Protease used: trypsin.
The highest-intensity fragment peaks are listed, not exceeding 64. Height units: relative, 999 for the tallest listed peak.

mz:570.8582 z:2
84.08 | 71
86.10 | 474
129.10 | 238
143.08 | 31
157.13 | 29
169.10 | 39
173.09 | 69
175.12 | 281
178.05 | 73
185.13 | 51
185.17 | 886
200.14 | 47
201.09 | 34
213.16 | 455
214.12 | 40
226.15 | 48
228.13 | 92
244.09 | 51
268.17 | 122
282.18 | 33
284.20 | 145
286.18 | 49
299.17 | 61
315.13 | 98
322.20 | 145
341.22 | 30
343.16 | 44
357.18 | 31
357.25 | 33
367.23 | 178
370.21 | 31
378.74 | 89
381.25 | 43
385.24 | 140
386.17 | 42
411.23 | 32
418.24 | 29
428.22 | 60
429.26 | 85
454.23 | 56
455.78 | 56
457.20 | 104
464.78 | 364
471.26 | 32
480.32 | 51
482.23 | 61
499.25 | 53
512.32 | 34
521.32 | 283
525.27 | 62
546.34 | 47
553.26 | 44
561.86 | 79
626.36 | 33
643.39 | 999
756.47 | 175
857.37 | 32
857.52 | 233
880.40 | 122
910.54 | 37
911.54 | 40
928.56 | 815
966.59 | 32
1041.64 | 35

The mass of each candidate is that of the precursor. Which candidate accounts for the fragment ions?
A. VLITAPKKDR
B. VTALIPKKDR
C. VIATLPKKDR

Option C: VIATLPKKDR. Tally of matched b and y ions: 11 for A, 11 for B and 16 for C.

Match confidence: 99%
Fragment matches: imm K-NH3 (84.08), imm L/I (86.10), internal IA-CO (157.13), internal AT (173.09), y1 (175.12), internal IA (185.13), a2 (185.17), b2 (213.16), internal PK (226.15), internal IAT-H2O (268.17), b3 (284.20), internal IAT (286.18), y5++ (322.20), a4 (357.25), b4-H2O (367.23), y6++ (378.74), b4 (385.24), y3 (418.24), y7++ (429.26), y8-H2O++ (455.78), y8++ (464.78), b5-H2O (480.32), y9-H2O++ (512.32), y9++ (521.32), y4 (546.34), precursor-H2O++ (561.86), y5-NH3 (626.36), y5 (643.39), y6 (756.47), y7 (857.52), y8-H2O (910.54), y8-NH3 (911.54), y8 (928.56), y9 (1041.64)